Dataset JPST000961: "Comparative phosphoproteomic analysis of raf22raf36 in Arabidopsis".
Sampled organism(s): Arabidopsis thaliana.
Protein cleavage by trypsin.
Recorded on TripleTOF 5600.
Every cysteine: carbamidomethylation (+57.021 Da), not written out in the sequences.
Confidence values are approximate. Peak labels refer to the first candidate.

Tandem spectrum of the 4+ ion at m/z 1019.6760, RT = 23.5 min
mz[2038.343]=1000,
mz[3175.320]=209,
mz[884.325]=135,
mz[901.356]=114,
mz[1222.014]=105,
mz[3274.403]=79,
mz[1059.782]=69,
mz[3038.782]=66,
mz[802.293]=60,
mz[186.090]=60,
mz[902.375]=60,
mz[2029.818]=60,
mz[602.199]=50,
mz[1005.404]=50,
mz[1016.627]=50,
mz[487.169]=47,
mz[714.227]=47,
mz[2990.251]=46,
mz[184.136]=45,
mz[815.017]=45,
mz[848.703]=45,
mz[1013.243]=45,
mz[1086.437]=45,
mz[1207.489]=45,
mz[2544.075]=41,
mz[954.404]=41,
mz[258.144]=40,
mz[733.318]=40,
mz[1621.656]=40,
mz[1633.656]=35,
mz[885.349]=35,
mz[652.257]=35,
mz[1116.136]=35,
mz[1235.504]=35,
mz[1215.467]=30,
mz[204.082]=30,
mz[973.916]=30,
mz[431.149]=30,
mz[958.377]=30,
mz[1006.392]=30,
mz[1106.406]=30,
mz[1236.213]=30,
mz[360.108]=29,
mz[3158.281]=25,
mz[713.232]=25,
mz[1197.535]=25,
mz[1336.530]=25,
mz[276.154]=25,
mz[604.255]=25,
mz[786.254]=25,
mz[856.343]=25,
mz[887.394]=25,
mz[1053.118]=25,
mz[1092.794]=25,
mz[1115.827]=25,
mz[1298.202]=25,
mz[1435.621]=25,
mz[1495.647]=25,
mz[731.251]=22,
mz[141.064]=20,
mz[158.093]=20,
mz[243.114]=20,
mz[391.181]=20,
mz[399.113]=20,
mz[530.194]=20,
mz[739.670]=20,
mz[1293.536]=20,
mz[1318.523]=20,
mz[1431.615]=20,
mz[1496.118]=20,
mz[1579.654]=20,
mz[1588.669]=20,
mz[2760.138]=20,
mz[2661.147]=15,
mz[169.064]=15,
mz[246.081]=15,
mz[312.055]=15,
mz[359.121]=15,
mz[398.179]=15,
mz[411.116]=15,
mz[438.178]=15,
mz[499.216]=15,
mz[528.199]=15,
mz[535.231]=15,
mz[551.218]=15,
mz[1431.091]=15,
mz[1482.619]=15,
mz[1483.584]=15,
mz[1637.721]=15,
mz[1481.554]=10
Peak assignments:
| m/z | ion |
|---|---|
| 2038.343 | precursor++ |
| 3175.320 | y29+ |
| 884.325 | b9-NH3+ |
| 901.356 | b9+ |
| 1222.014 | y22++ |
| 3274.403 | y30+ |
| 802.293 | b8+ |
| 186.090 | b2+ |
| 902.375 | y16-H2O++ |
| 602.199 | b6+ |
| 1005.404 | y8+ |
| 487.169 | b5+ |
| 714.227 | b7-NH3+ |
| 2990.251 | y27+ |
| 815.017 | y22+++ |
| 848.703 | y23+++ |
| 1086.437 | b11+ |
| 1207.489 | y10+ |
| 2544.075 | y23+ |
| 954.404 | y26+++ |
| 258.144 | y2-H2O+ |
| 1621.656 | y14+ |
| 1633.656 | b16+ |
| 652.257 | y5+ |
| 1235.504 | y34+++ |
| 1215.467 | b12+ |
| 958.377 | b10+ |
| 3158.281 | b31+ |
| 713.232 | b7-H2O+ |
| 1336.530 | y11+ |
| 276.154 | y2+ |
| 604.255 | y10++ |
| 1115.827 | y31+++ |
| 1435.621 | y12+ |
| 1495.647 | y27++ |
| 731.251 | b7+ |
| 158.093 | a2+ |
| 243.114 | b3+ |
| 391.181 | y3+ |
| 1318.523 | y11-H2O+ |
| 1579.654 | b31++ |
| 2760.138 | y25+ |
| 535.231 | internal PENGH |
| 551.218 | y4+ |
| 1431.091 | y26++ |
| 1637.721 | y30++ |
Candidate peptides:
  NAGEDDEAVGQETTDTPENGHSTVGEVETTSHETCDEK 0.99
Modified residues: only the fixed ones; Formula: C160H247N47O76S; Precursor error: +3.0 ppm; Intensity explained: 72%; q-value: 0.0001; Neutral mass: 4074.675 Da